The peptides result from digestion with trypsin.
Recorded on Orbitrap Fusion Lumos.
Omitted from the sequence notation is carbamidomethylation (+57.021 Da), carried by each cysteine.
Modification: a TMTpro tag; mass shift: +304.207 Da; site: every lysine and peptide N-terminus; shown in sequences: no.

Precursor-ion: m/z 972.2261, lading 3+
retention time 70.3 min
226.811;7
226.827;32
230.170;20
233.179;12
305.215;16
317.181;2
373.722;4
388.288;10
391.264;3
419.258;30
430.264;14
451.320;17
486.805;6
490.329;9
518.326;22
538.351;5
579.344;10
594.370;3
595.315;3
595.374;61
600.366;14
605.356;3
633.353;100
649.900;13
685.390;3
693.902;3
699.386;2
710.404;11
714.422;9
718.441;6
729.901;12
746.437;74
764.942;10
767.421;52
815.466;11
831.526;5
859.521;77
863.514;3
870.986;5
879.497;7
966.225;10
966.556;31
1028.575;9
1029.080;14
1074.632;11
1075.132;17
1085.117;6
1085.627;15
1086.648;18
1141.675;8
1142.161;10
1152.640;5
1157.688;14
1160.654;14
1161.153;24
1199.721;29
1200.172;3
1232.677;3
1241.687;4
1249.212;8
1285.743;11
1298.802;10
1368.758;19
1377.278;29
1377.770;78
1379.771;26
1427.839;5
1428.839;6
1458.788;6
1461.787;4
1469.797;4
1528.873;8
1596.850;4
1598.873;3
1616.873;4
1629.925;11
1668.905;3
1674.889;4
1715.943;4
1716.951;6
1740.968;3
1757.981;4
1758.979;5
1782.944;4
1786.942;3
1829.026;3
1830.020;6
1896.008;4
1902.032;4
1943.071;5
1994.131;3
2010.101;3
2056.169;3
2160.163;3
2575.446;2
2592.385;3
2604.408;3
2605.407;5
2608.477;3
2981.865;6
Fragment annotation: 451.320: y1, 538.351: y2, 595.374: y3, 710.404: y4, 767.421: y5, 1199.721: y6, 600.366: y6(2+), 1298.802: y7, 649.900: y7(2+), 1427.839: y8, 714.422: y8(2+), 1528.873: y9, 764.942: y9(2+), 1629.925: y10, 815.466: y10(2+), 1757.981: y11, 879.497: y11(2+), 1829.026: y12, 1943.071: y13, 2056.169: y14, 1028.575: y14(2+), 1085.117: y15(2+), 1141.675: y16(2+), 419.258: b1, 518.326: b2, 633.353: b3, 746.437: b4, 859.521: b5, 1086.648: b7, 1157.688: b8, 1285.743: b9, 1616.873: b12, 1715.943: b13, 1074.632: b14(2+), 1160.654: b16(2+), 1232.677: b18(2+), 1740.968: y11-NH3, 870.986: y11-NH3(2+), 1598.873: b12-H2O, 391.264: a1, 490.329: a2, 605.356: a3, 718.441: a4, 831.526: a5, 966.225: precursor-H2O(3+), 966.556: precursor-NH3(3+), 305.215: cleaved tag, 1029.080: y14(2+)+i, 1075.132: b14(2+)+i, 1085.627: y15(2+)+i, 1161.153: b16(2+)+i, 1428.839: y8+i, 1716.951: b13+i, 1758.979: y11+i, 1830.020: y12+i
Leading candidate: NVDIILNAQTTEVKGDGSK
Chance of being right: 99%
Modifications: only the fixed ones
Chemical formula: C108[13C]21H219N27[15N]6O41
Share of listed intensity explained: 69%
Order not fixed by the main ion series: none